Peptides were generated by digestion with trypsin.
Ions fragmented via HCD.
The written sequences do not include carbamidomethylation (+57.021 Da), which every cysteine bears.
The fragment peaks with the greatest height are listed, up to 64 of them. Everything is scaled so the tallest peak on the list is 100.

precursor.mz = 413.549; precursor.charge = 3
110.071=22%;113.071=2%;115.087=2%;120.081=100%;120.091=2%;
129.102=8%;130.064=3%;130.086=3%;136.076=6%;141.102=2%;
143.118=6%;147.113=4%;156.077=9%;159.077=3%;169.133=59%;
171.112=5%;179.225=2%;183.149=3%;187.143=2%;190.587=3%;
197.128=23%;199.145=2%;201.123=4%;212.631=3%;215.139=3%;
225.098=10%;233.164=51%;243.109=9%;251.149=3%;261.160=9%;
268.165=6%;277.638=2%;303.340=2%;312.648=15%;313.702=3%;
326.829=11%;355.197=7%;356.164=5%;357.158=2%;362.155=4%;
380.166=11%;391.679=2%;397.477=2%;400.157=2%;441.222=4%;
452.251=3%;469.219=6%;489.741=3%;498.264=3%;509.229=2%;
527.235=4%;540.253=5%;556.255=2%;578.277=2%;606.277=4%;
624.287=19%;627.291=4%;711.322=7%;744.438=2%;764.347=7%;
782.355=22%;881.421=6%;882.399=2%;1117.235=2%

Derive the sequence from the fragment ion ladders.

The uncharged mass of the precursor at m/z 413.549 (3+) is 1237.625 Da.

For the y series, read from the C-terminus and start from water plus a proton (19.018):
y1 156.077: +137.059 = H
y2 243.109: +87.032 = S
y3 380.166: +137.057 = H
y4 527.235: +147.069 = F
y5 624.287: +97.052 = P
y6 711.322: +87.035 = S
y7 782.355: +71.033 = A
y8 881.421: +99.066 = V
Whole peptide (MH+) minus the last y ion: 357.21 = a gap, left open

Reading, N- to C-terminus: [gap 357.21]VASPFHSH (unresolved stretches are given as masses).

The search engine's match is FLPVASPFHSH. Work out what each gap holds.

357.21 = FLP (calculated 357.205)
Whole peptide: calculated 1237.624 Da, measured 1237.625.

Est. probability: 99%
What each peak is:
156.077 → y1
243.109 → y2
380.166 → y3
190.587 → y3^2
527.235 → y4
624.287 → y5
312.648 → y5^2
711.322 → y6
356.164 → y6^2
782.355 → y7
391.679 → y7^2
881.421 → y8
441.222 → y8^2
489.741 → y9^2
326.829 → y9^3
261.160 → b2
225.098 → y2-18
362.155 → y3-18
509.229 → y4-18
606.277 → y5-18
764.347 → y7-18
233.164 → a2
143.118 → int VA-28
159.077 → int AS
169.133 → int PV-28
171.112 → int VA
197.128 → int PV
268.165 → int PVA
355.197 → int PVAS
452.251 → int PVASP
469.219 → int SPFH
110.071 → H immonium
120.081 → F immonium